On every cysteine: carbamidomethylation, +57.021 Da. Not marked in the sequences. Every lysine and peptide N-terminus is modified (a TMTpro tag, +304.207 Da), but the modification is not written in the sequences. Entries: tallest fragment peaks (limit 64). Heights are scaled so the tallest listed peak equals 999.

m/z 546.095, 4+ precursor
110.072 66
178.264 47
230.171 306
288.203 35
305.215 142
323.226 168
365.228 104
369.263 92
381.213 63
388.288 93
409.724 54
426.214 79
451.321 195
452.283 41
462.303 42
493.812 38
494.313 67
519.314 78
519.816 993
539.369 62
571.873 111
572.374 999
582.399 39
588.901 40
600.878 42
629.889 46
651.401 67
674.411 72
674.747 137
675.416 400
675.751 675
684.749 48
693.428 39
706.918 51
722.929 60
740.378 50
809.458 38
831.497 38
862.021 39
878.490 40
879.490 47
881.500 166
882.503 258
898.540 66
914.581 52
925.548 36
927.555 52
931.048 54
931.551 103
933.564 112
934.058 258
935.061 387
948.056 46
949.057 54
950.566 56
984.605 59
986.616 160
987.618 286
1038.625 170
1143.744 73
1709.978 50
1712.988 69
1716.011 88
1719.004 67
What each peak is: y1 +K at 451.321; y4 +PYK at 1143.744; y4 2+ at 572.374; y5 2+ +D at 629.889; y6 2+ +W at 722.929; b1 2+ +K at 369.263; b2 2+ +W at 462.303; b3 +D at 1038.625; b3 2+ at 519.816; internal PYK at 693.428; cleaved tag at 305.215
Proposed peptides:
1. KWDPYKK (confident)
PTMs: only the fixed ones
Formula: C79[13C]28H169N15[15N]8O23
Calculated monoisotopic mass: 2180.3464 Da
Cleavages seen: 4 of 6
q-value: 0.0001
Observed mass: 2180.351 Da
Stretches of unproven order: P4-K6

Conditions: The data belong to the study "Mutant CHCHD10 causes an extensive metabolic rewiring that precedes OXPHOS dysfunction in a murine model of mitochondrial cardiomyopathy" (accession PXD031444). The material is from Mus musculus. Recorded for this sample: material: heart. Digestion protease: trypsin. Which instrument and fragmentation? Orbitrap Fusion Lumos and HCD.